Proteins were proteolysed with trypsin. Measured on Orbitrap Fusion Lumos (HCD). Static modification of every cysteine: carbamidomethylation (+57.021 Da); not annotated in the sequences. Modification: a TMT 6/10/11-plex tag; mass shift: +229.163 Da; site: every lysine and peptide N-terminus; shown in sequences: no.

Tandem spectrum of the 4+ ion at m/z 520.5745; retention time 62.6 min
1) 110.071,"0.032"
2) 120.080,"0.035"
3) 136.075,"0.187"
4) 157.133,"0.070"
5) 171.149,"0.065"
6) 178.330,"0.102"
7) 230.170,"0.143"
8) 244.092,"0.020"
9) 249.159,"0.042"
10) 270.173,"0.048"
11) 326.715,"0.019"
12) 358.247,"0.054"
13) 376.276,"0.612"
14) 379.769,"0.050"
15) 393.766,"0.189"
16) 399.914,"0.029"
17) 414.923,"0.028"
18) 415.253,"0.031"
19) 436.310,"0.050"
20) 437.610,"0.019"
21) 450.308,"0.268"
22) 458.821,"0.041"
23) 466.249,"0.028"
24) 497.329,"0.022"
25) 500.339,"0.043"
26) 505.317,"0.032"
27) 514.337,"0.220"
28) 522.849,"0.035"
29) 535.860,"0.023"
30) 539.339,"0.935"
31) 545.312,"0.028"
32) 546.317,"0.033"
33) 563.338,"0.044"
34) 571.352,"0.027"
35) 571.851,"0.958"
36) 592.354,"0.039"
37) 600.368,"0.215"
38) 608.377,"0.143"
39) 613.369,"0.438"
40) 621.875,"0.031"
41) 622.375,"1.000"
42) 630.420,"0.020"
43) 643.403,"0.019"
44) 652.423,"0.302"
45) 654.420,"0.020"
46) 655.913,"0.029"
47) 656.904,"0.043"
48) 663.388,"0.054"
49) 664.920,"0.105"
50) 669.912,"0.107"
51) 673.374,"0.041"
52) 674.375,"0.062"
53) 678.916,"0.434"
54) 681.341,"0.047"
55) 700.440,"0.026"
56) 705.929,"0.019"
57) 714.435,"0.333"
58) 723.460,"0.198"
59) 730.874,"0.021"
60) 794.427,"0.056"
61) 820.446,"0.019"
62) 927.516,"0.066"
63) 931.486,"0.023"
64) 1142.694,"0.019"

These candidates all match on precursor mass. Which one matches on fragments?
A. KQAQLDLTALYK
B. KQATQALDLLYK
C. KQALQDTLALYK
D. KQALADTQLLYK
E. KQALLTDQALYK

The answer is C, KQALQDTLALYK. Count the b and y ions that match: 13 for A, 9 for B, 15 for C, 9 for D and 11 for E.

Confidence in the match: 0.99
Fragment ions:
376.276	y1
539.339	y2
270.173	y2²⁺
652.423	y3
326.715	y3²⁺
723.460	y4
358.247	b2²⁺
393.766	b3²⁺
450.308	b4²⁺
514.337	b5²⁺
1142.694	b6
571.851	b6²⁺
622.375	b7²⁺
678.916	b8²⁺
714.435	b9²⁺
563.338	b6-NH3²⁺
613.369	b7-H2O²⁺
669.912	b8-H2O²⁺
244.092	int QD
136.075	imm(Y)
230.170	whole tag